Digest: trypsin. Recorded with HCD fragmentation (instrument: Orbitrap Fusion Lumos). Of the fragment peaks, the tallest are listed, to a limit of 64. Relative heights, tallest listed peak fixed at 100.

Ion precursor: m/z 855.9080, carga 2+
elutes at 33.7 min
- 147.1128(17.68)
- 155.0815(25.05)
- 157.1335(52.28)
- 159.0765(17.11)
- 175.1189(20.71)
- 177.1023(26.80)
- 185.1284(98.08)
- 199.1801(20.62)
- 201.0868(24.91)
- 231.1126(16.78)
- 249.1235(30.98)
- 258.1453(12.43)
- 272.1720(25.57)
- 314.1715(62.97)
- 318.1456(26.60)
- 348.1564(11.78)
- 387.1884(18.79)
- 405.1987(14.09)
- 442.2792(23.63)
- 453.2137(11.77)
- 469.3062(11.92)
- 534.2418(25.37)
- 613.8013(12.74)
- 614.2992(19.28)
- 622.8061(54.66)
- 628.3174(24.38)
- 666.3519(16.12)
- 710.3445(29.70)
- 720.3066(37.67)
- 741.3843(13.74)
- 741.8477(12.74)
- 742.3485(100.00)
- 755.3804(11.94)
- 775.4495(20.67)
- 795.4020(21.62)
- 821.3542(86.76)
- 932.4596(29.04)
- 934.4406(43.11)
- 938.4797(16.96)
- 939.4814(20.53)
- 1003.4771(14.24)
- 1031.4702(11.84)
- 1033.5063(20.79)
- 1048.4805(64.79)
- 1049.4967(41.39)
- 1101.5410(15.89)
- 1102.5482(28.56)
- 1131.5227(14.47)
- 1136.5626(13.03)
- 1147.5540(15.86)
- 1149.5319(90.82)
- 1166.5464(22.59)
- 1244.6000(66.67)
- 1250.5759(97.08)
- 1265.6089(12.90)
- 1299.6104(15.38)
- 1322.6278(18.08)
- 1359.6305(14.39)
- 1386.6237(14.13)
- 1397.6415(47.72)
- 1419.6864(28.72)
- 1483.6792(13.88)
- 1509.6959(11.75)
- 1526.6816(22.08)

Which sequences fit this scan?
1. IAEFTTNLTE(cam)EEEK (0.85)

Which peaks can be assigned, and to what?
- 147.1128: y1 +K
- 405.1987: y3 +EE
- 534.2418: y4 +E
- 720.3066: y5 +E(cam)
- 821.3542: y6 +T
- 934.4406: y7 +L
- 1048.4805: y8 +N
- 1149.5319: y9 +T
- 1250.5759: y10 +T
- 1397.6415: y11 +F
- 1526.6816: y12 +E
- 185.1284: b2 +IA
- 314.1715: b3 +E
- 258.1453: y2-H2O
- 387.1884: y3-H2O
- 1131.5227: y9-H2O
- 157.1335: a2
- 201.0868: internal AE
- 231.1126: internal FT-H2O
- 249.1235: internal FT
- 348.1564: internal AEF

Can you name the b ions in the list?
b2 and b3.

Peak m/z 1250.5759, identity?
The ion y10 gives the peak at m/z 1250.5759; it corresponds to the last 10 residues (TTNLTEEEEK), charge 1+.

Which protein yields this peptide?
Myosin-9 (MYH9, P35579), residues 1001 to 1014.